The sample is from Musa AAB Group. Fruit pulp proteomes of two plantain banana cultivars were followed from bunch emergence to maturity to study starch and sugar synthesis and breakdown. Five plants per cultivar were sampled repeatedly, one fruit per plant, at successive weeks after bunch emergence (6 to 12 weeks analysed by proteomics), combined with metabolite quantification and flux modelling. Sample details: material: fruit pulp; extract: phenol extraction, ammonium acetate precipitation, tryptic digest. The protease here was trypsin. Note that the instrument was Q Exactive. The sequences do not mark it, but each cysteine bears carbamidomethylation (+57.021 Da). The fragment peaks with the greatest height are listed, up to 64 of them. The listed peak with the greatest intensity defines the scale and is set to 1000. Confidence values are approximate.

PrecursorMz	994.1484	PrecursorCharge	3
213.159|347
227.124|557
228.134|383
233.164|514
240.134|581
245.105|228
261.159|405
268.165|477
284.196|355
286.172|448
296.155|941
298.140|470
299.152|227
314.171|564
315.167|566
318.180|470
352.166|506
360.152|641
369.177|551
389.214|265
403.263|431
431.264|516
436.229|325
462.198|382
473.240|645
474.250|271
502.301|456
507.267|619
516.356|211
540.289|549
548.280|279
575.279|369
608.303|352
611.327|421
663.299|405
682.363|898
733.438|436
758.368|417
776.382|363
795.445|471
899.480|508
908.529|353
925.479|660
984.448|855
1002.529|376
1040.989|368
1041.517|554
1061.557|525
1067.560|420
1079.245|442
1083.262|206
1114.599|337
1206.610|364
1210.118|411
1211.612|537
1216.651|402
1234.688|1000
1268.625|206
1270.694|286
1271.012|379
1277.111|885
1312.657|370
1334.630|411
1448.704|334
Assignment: (ac)-ASINPFDLLGDDDSEDPTQLIAAHQQK [90%]
PTMs: acetylation on the N-terminus | Formula: C128H198N34O48 | Calculated mass: 2979.4098 Da | Explained intensity: 31% | Cleavages seen: 10 of 26 | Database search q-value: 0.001 | Precursor neutral mass: 2979.423 Da | Stretches of unproven order: A1-I3, P5-L8, G10-D16, P17-Q19, H24-K27
Matched peaks:
213.159|347 ?
227.124|557 ?
228.134|383 ?
233.164|514 ?
240.134|581 ?
245.105|228 ?
261.159|405 ?
268.165|477 ?
284.196|355 internal-LLG
286.172|448 a3
296.155|941 ?
298.140|470 ?
299.152|227 ?
314.171|564 b3
315.167|566 internal-SIN
318.180|470 ?
352.166|506 ?
360.152|641 internal-PFD
369.177|551 ?
389.214|265 ?
403.263|431 ?
431.264|516 ?
436.229|325 ?
462.198|382 ?
473.240|645 internal-PFDL
474.250|271 ?
502.301|456 ?
507.267|619 ?
516.356|211 ?
540.289|549 y4
548.280|279 ?
575.279|369 ?
608.303|352 ?
611.327|421 y5
663.299|405 ?
682.363|898 y6
733.438|436 ?
758.368|417 ?
776.382|363 ?
795.445|471 y7
899.480|508 ?
908.529|353 y8
925.479|660 ?
984.448|855 y18(2+)
1002.529|376 ?
1040.989|368 y19(2+)
1041.517|554 ?
1061.557|525 ?
1067.560|420 ?
1079.245|442 ?
1083.262|206 ?
1114.599|337 ?
1206.610|364 ?
1210.118|411 ?
1211.612|537 ?
1216.651|402 ?
1234.688|1000 y11
1268.625|206 ?
1270.694|286 ?
1271.012|379 ?
1277.111|885 y23(2+)
1312.657|370 ?
1334.630|411 ?
1448.704|334 ?